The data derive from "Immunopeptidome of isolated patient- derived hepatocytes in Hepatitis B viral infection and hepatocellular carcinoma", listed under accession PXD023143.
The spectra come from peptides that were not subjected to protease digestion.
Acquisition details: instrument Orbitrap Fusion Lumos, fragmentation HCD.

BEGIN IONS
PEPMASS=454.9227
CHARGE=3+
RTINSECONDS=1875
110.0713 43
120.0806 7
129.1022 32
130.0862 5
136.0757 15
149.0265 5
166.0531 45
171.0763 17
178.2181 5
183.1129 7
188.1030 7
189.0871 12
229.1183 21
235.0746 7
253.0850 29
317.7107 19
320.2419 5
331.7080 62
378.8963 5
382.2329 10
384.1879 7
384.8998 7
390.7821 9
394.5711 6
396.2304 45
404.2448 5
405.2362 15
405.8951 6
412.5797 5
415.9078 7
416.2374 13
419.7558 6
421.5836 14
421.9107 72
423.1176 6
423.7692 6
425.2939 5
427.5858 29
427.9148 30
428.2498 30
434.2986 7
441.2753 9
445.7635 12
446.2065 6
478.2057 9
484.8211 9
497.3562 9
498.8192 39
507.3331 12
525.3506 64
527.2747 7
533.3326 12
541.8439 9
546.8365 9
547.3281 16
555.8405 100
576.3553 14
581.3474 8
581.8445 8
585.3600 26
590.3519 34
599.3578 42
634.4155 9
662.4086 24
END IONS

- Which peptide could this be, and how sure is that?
    RRLKIISENSM[+15.9949] (0.99)

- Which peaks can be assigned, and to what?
  166.0531 y1, 189.0871 y2-CH4SO, 235.0746 y2-H2O, 253.0850 y2, 390.7821 b6++, 425.2939 b7-H2O++, 434.2986 b7++, 498.8192 b8++, 546.8365 b9-H2O++, 547.3281 b9-NH3++, 555.8405 b9++, 590.3519 b10-H2O++, 599.3578 b10++

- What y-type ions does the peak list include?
  y1 and y2.

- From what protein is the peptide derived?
  Histone-lysine N-methyltransferase SETD2 (SETD2, Q9BYW2), residues 1879 to 1889.